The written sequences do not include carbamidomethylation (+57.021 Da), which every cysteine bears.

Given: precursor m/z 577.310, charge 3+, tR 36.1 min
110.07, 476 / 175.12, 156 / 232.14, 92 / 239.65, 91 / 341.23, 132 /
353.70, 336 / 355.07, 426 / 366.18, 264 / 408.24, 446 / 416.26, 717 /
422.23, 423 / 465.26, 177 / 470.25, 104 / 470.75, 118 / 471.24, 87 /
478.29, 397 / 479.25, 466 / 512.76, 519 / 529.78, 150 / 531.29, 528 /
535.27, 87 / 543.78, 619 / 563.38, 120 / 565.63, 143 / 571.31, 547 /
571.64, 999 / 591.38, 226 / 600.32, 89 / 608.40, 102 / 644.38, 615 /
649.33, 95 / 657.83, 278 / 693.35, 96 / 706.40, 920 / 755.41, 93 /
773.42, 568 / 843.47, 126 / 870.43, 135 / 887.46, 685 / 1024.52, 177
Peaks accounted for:
- y1+, 175.12
- y2+, 232.14
- y4+, 416.26
- y5+, 531.29
- y6+, 644.38
- y7+, 773.42
- y8+, 887.46
- y9+, 1024.52
- y9++, 512.76
- b3+, 341.23
- b4+, 478.29
- b4++, 239.65
- b5+, 591.38
- b6+, 706.40
- b6++, 353.70
- b7++, 422.23
- b8++, 479.25
- b9++, 543.78
- b10++, 600.32
- b11++, 657.83
- b12++, 693.35
- y7-H2O+, 755.41
- y8-NH3+, 870.43
- b8-H2O++, 470.25
- b11-NH3++, 649.33
- a5+, 563.38
- prec-H2O+++, 571.31
- prec-NH3+++, 571.64
- int. HLD, 366.18
- imm(H), 110.07
- b8-H2O++ iso1, 470.75
Putative peptide: RALHLDHNELDALGR
Confidence: 0.99
Molecular formula: C73H120N26O23; Share of listed intensity explained: 86%; Bonds covered: 12 of 14; From protein: Amphoterin-induced protein 3 (AMIGO3, Q86WK7); Position in protein: 88-102; Taxon: Homo sapiens; Neutral mass: 1728.908 Da; Residues whose order the peaks leave open: R1-L3

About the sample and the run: Origin (species): Homo sapiens. Fragmentation used: HCD.